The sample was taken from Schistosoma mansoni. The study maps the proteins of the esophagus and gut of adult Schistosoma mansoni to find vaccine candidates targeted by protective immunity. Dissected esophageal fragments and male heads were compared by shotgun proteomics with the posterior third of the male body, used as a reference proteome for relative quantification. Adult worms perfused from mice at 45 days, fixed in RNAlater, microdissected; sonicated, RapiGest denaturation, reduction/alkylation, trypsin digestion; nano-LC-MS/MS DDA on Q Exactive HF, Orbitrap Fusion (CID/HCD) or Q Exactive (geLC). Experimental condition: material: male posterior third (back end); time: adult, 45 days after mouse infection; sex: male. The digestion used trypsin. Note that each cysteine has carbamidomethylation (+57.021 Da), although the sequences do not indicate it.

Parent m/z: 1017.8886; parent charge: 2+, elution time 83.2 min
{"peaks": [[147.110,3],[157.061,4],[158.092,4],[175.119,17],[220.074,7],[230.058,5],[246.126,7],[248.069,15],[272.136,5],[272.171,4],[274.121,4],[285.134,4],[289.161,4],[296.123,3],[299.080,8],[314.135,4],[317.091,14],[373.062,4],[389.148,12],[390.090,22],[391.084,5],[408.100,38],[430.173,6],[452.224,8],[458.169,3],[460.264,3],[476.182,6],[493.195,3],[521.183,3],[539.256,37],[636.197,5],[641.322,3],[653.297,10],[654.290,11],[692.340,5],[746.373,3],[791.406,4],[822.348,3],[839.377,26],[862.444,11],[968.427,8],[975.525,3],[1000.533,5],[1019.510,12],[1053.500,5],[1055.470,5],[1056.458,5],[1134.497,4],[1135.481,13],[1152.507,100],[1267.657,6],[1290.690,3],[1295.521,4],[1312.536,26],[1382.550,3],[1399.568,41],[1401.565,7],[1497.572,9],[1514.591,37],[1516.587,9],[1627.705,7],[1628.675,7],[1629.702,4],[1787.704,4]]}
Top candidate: CSCLDSCPSEWNSYNR
Confidence: 0.99
Lower-ranked matches: none found
Modified residues: only the fixed ones | Monoisotopic mass: 2033.7666 Da | Precursor error: -1.9 ppm | Matched intensity: 74% | Bond coverage: 13 of 15 | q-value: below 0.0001 | Protein: SPARC_Ca_bdg domain-containing protein (A0A3Q0KSU7) | Location: 50-65 | Neutral mass: 2033.763 Da | Order taken from the database: C1-S2, P8-S9
Ions assigned: 158.09 [y1-NH3], 175.12 [y1], 220.07 [a2], 230.06 [b2-H2O], 246.13 [int(CL-CO)], 248.07 [b2], 272.14 [y2-NH3], 274.12 [int(CL)], 289.16 [y2], 296.12 [int(PSE-H2O)], 314.14 [int(PSE)], 389.15 [int(CLD)], 390.09 [b3-H2O], 408.10 [b3], 430.17 [int(EWN)], 452.22 [y3], 476.18 [int(SCLD)], 521.18 [b4], 539.26 [y4], 653.30 [y5], 822.35 [y6-NH3], 839.38 [y6], 968.43 [y7], 1134.50 [y9-H2O], 1135.48 [y9-NH3], 1152.51 [y9], 1295.52 [y10-NH3], 1312.54 [y10], 1382.55 [y11-NH3], 1399.57 [y11], 1497.57 [y12-NH3], 1514.59 [y12], 1787.70 [y14]